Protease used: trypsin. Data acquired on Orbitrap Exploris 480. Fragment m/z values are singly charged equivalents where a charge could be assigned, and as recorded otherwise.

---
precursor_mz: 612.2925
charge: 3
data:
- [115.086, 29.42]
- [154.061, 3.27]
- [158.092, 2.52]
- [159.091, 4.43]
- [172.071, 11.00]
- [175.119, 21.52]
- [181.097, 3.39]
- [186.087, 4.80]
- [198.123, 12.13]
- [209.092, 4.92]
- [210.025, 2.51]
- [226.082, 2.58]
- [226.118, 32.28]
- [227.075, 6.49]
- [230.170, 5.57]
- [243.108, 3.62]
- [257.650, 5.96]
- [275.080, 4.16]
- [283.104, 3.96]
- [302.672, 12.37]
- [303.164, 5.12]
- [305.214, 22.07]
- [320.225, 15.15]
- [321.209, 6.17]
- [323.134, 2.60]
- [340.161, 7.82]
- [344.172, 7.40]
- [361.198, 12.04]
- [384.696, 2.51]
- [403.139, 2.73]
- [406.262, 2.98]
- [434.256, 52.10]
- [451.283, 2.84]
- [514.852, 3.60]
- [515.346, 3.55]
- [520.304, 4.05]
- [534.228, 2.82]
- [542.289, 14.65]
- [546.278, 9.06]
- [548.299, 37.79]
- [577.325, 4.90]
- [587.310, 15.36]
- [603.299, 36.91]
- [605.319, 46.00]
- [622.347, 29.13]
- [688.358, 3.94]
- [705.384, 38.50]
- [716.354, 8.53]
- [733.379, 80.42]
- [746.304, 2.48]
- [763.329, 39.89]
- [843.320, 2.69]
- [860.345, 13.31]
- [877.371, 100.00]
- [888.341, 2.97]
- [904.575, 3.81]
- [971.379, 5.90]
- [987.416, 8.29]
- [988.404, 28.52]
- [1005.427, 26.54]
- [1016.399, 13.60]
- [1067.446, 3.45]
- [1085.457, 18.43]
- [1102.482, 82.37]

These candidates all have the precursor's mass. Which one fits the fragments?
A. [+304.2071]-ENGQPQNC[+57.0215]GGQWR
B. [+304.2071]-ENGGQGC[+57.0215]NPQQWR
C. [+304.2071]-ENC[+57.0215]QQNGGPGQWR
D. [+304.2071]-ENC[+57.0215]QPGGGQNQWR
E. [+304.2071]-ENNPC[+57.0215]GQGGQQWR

Candidate A. Per candidate, the matched b and y ions number 12 for A, 5 for B, 5 for C, 5 for D and 4 for E.

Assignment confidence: 99%
Assigned peaks:
175.119	y1
361.198	y2
546.278	y4
603.299	y5
763.329	y6
877.371	y7
1005.427	y8
1102.482	y9
434.256	b1
548.299	b2
605.319	b3
733.379	b4
158.092	y1-NH3
344.172	y2-NH3
746.304	y6-NH3
860.345	y7-NH3
988.404	y8-NH3
1085.457	y9-NH3
587.310	b3-H2O
716.354	b4-NH3
406.262	a1
520.304	a2
577.325	a3
705.384	a4
172.071	int NG
186.087	int GQ
198.123	int QP-CO
226.118	int QP
243.108	int QN
275.080	int NC[+57.0215]
340.161	int PQN
403.139	int QNC[+57.0215]
159.091	Imm-W
305.214	tag ion